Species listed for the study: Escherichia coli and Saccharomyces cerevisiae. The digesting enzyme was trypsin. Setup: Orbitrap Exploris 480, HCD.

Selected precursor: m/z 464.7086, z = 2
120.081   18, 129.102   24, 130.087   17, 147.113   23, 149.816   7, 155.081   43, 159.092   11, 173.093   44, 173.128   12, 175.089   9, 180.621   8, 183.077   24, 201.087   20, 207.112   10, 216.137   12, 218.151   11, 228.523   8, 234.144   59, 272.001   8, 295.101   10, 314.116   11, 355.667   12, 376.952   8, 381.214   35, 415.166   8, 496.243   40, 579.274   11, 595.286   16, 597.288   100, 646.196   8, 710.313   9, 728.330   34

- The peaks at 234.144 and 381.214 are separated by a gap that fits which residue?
  With a residue mass of 147.068, phenylalanine (F) matches the gap of 147.070.

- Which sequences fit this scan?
  EAMTDFSK (99%)

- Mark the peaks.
  597.288  y5
234.144  y2
173.093  a2
496.243  y4
381.214  y3
728.330  y6
183.077  b2-H2O
129.102  y1-H2O
147.113  y1
201.087  b2
120.081  imm. F
130.087  y1-NH3
355.667  y6-H2O++
216.137  y2-H2O
314.116  b3-H2O
579.274  y5-H2O
710.313  y6-H2O
415.166  b4-H2O

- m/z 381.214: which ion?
  The peak at m/z 381.214 comes from y3, that is, the last 3 residues (FSK), charge 1+.